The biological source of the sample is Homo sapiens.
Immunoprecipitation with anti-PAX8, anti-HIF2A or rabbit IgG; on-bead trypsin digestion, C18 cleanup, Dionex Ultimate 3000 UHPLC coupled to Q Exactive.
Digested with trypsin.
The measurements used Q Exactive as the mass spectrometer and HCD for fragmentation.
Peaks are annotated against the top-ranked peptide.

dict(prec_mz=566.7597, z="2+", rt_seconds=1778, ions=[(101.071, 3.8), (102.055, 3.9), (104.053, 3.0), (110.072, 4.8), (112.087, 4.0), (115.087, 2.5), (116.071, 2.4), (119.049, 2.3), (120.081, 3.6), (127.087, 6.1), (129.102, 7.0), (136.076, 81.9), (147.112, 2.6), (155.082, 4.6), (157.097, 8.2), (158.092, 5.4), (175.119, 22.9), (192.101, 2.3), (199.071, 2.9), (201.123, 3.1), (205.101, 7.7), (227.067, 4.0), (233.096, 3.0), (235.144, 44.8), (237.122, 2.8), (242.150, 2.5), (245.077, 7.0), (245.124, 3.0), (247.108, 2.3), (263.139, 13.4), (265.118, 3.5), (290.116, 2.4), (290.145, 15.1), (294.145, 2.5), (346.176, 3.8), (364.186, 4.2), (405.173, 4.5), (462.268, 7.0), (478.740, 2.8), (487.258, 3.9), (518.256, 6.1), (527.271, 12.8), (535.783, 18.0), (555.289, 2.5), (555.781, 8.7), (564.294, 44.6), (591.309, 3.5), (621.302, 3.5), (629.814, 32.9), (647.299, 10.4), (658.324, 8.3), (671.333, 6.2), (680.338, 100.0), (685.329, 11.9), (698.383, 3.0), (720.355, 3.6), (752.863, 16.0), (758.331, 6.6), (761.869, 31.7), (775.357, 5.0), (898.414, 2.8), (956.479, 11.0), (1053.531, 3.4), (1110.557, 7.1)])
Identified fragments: 175.12 y1, 290.15 y2, 405.17 y3, 518.26 y4, 647.30 y5, 775.36 y6, 245.08 b2, 158.09 y1-NH3, 758.33 y6-NH3, 227.07 b2-H2O, 102.06 a1, 101.07 immonium Q, 112.09 immonium R-NH3
ID: EDLQELN(deam)DR
Probability: 90%
Modifications: deamidation on N7; Elemental formula: C45H73N13O21; Calculated mass: 1131.5044 Da; Precursor mass error: +0.4 ppm; Matched intensity: 15%; Backbone bonds with an ion: 7 of 8; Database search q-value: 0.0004; Measured neutral mass: 1131.505 Da